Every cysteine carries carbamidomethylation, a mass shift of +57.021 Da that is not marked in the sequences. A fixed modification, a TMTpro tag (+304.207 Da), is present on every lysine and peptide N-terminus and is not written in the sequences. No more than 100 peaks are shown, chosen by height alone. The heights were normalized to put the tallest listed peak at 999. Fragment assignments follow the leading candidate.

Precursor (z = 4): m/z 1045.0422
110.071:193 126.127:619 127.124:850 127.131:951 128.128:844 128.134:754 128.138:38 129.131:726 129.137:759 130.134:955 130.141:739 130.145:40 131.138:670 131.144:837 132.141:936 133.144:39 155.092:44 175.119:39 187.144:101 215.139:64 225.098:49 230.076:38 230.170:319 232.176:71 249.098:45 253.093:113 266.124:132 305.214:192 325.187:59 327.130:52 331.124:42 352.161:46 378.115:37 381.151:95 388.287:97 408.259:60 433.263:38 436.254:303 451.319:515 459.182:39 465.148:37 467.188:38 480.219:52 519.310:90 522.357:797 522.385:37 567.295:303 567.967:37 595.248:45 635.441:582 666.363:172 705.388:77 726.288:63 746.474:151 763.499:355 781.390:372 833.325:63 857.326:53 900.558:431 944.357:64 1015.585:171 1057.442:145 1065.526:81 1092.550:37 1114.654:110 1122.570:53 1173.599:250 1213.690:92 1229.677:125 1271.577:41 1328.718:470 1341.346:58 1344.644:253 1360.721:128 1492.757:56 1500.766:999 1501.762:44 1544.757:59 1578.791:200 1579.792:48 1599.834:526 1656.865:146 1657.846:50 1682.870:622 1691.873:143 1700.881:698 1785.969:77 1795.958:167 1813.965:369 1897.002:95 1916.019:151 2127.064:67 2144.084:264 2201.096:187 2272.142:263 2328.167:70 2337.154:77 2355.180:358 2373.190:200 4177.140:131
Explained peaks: 451.319 y1 +K | 522.357 y2 +A | 635.441 y3 +I | 763.499 y4 +Q | 900.558 y5 +H | 1015.585 y6 +D | 1114.654 y7 +V | 1229.677 y8 +D | 1360.721 y9 +M | 1578.791 y11 +SM | 1691.873 y12 +L | 436.254 b1 +M | 567.295 b2 +M | 666.363 b3 +V | 781.390 b4 +D | 1213.690 b5 +K | 1328.718 b6 +D | 1500.766 b8 +GD | 1599.834 b9 +V | 1700.881 b10 +T | 1813.965 b11 +I | 2144.084 b14 +TND | 2201.096 b15 +G | 2272.142 b16 +A | 2373.190 b17 +T | 746.474 y4-NH3 | 1173.599 y19-H2O++ | 1682.870 b10-H2O | 1795.958 b11-H2O | 1897.002 b12-H2O | 2127.064 b14-NH3 | 1092.550 b15-NH3++ | 2355.180 b17-H2O | 408.259 a1 | 1785.969 a11 | 4177.140 prec | 187.144 int(TI-CO) | 215.139 int(TI) | 225.098 int(DH-CO) | 230.076 int(ND) | 253.093 int(DH) | 266.124 int(HQ) | 331.124 int(TND) | 352.161 int(VDH) | 378.115 int(MMD) | 381.151 int(DHQ) | 465.148 int(SMMD) | 467.188 int(DVDH) | 480.219 int(VDHQ) | 110.071 immonium H | 305.214 tag ion | 126.127 reporter ion | 127.124 reporter ion | 127.131 reporter ion | 128.128 reporter ion | 128.134 reporter ion | 128.138 reporter ion | 129.131 reporter ion | 129.137 reporter ion | 130.134 reporter ion | 130.141 reporter ion | 130.145 reporter ion | 131.138 reporter ion | 131.144 reporter ion | 132.141 reporter ion | 133.144 reporter ion | 1501.762 b8 M+1 | 1579.792 y11 M+1
Plausible peptides:
- MMVDKDGDVTITNDGATILSMMDVDHQIAK (very strong)
Molecular formula: C159[13C]21H301N39[15N]6O58S4
Calculated mass: 4176.1397 Da
Explained intensity: 89%
Backbone bonds with an ion: 25 of 29
Measured neutral mass: 4176.140 Da

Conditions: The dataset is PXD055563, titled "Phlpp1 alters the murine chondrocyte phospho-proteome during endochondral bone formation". The sample was prepared from Mus musculus. Recorded for this sample: material: chondrocytes; extract: total protein (unenriched); fraction: 06. Digest: trypsin. Measurements were performed with Orbitrap Fusion Lumos as the instrument.